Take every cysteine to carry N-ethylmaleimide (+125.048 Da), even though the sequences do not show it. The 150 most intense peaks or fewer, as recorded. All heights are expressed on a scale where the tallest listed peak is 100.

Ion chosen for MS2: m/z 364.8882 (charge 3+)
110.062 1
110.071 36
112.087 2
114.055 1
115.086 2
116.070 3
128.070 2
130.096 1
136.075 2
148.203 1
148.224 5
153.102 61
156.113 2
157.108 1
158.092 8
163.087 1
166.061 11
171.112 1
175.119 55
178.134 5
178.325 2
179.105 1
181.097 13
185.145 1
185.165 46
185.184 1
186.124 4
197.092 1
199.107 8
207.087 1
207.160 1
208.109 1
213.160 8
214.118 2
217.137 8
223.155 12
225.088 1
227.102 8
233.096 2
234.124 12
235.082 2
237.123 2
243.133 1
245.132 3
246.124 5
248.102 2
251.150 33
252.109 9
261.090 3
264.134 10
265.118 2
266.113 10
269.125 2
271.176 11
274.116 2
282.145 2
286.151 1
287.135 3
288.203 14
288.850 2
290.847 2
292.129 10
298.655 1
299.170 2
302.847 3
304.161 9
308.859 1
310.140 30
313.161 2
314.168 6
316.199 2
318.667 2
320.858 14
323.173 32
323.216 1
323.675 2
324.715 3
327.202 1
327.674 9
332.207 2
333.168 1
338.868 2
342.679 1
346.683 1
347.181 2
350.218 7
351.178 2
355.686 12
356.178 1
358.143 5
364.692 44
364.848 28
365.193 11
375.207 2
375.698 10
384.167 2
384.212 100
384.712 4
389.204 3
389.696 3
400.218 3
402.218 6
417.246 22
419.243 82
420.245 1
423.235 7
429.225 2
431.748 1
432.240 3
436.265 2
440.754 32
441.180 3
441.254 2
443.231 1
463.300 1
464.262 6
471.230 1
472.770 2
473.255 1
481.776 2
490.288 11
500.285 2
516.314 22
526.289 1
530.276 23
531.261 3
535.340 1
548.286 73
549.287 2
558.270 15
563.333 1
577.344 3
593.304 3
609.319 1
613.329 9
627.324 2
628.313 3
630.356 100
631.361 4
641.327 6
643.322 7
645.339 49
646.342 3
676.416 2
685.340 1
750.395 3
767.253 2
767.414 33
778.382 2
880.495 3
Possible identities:
* LVLHNVLER - 99%
PTMs: none
Molecular formula: C49H85N15O13
Mass error: -2.2 ppm
Intensity explained: 45%
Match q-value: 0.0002
Observed mass: 1091.643 Da
Identified fragments: 630.36 y5 | 384.21 y6++ | 175.12 y1 | 185.17 a2 | 110.07 immonium H | 767.41 y6 | 251.15 int. LH | 440.75 y7++ | 516.31 y4 | 417.25 y3 | 223.16 int. LH-CO | 490.29 y8++ | 365.19 int. LHN | 375.70 y6-NH3++ | 252.11 int. HN | 613.33 y5-NH3 | 304.16 y2 | 158.09 y1-NH3 | 213.16 b2 | 350.22 int. VLH | 464.26 int. VLHN | 631.36 y5 iso1 | 384.71 y6++ iso1 | 186.12 int. NV-CO | 577.34 b5 | 400.22 y3-NH3 | 880.50 y7 | 287.14 y2-NH3 | 432.24 y7-NH3++ | 750.40 y6-NH3 | 214.12 int. NV | 351.18 int. HNV | 676.42 b6 | 112.09 immonium R-NH3 | 481.78 y8-NH3++ | 441.25 y7++ iso1 | 375.21 y6-H2O++ | 431.75 y7-H2O++ | 327.20 int. NVL | 243.13 int. LE | 463.30 b4 | 286.15 y2-H2O | 157.11 y1-H2O

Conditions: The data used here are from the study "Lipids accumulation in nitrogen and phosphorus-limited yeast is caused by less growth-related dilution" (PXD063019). Species in the dataset: Yarrowia lipolytica and Rhodotorula toruloides. Sample details: strain: IFO0880; material: cells; method: label-free data-dependent acquisition, Orbitrap Fusion Lumos. Peptides were generated by digestion with trypsin. Fragmentation was carried out by HCD.